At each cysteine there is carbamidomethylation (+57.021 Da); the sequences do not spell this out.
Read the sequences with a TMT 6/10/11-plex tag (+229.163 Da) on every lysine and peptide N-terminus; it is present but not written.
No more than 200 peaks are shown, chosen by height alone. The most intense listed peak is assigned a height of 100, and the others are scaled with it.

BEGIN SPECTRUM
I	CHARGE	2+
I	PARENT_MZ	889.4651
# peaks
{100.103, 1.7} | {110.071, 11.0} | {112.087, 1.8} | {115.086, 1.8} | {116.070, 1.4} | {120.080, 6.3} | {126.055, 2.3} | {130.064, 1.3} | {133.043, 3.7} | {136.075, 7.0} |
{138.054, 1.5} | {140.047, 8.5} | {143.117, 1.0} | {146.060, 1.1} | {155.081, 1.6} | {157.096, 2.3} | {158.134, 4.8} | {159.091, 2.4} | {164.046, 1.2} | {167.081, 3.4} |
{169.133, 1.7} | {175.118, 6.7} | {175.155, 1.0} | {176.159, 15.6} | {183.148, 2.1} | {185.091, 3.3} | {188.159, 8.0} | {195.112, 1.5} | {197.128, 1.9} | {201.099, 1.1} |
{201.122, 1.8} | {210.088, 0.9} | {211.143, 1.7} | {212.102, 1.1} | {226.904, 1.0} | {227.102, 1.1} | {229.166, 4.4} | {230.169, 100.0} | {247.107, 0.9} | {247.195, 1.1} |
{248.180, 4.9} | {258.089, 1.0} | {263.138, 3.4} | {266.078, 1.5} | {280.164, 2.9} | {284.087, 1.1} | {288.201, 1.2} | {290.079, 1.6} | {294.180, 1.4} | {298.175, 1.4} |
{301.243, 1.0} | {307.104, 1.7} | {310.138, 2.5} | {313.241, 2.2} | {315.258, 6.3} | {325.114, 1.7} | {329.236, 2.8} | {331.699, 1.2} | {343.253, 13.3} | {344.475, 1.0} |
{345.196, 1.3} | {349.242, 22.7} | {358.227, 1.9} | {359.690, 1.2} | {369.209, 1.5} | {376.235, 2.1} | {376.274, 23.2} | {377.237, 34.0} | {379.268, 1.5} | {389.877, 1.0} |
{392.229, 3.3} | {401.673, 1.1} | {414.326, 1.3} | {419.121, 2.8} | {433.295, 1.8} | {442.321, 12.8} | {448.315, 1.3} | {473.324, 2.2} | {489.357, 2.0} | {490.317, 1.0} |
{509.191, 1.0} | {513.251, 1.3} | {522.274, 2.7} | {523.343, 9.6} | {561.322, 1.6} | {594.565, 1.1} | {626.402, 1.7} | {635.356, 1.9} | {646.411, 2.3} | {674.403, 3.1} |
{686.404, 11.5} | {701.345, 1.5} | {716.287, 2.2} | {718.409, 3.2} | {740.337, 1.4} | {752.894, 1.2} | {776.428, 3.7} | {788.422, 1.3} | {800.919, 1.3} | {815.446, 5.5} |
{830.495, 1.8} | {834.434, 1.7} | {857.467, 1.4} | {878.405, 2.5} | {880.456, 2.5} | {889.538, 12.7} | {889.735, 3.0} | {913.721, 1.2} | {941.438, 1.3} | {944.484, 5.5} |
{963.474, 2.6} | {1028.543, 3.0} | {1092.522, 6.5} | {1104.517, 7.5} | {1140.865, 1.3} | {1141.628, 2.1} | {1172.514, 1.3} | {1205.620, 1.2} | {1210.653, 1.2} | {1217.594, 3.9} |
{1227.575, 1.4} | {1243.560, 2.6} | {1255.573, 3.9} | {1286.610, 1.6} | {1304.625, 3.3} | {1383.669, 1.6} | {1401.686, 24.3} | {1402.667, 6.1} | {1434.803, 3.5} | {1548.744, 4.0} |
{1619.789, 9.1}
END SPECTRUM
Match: FPSLCEEYFK
Match confidence: confident
PTMs: only the fixed ones
Calculated monoisotopic mass: 1776.9162 Da
Explained intensity: 53%
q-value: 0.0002
Observed mass: 1776.916 Da
Fragment matches:
m/z 120.080: imm F
m/z 133.043: imm C(cam)
m/z 136.075: imm Y
m/z 230.169: cleaved tag
m/z 280.164: internal PSL-H2O
m/z 298.175: internal PSL
m/z 349.242: a1
m/z 376.274: y1
m/z 377.237: b1
m/z 419.121: internal CEE
m/z 523.343: y2
m/z 561.322: b3
m/z 646.411: a4
m/z 674.403: b4
m/z 686.404: y3
m/z 701.345: y9++
m/z 716.287: internal PSLCEE
m/z 815.446: y4
m/z 834.434: b5
m/z 880.456: p-H2O++
m/z 944.484: y5
m/z 963.474: b6
m/z 1092.522: b7
m/z 1104.517: y6
m/z 1217.594: y7
m/z 1255.573: b8
m/z 1286.610: y8-H2O
m/z 1304.625: y8
m/z 1383.669: y9-H2O
m/z 1401.686: y9

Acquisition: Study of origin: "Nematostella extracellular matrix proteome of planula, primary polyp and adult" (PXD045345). This one is from Nematostella vectensis. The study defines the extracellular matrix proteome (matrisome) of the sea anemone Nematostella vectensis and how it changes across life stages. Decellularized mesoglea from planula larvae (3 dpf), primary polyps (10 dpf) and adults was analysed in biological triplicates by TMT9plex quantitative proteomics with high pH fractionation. Experimental condition: material: decellularized mesoglea (extracellular matrix). Digestion was done with trypsin. Spectra from Q Exactive.